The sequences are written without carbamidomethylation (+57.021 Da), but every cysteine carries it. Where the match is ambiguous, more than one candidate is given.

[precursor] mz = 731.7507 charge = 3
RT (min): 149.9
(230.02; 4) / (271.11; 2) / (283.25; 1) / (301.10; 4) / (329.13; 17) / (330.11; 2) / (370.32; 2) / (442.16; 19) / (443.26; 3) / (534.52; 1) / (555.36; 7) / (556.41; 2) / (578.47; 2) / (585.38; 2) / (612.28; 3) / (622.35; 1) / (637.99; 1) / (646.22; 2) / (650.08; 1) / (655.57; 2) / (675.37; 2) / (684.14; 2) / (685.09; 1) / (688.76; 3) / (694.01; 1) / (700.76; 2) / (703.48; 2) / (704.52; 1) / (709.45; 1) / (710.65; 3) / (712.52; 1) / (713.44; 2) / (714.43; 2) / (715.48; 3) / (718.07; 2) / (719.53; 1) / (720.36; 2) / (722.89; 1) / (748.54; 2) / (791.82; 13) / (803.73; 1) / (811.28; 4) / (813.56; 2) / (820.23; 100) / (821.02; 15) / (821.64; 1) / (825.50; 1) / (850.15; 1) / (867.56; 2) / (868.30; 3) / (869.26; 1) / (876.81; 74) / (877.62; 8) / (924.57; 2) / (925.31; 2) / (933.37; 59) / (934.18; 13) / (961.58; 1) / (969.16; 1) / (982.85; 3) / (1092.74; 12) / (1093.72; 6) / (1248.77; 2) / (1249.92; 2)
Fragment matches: {"370.32": "y6 2+", "684.14": "y12 2+", "791.82": "y14 2+", "820.23": "y15 2+", "876.81": "y16 2+", "933.37": "y17 2+", "230.02": "b2", "329.13": "b3", "442.16": "b4", "555.36": "b5", "612.28": "b6", "301.10": "a3", "443.26": "b4 isotope", "556.41": "b5 isotope"}
ID: [Carbamyl]-DAVLIGSQIVSSLQHIVSRK 0.40; something unlisted 0.60

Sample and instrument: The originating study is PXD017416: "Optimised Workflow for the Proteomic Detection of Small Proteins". This sample is of Bacillus subtilis subsp. subtilis str. 168 origin. Sample details: strain: 168 trp+; material: cells; extract: Lys-C digest; method: LTQ Orbitrap Elite, CID. Fragmentation was done with CID. MS2 resolution: low (0.5 m/z tolerance).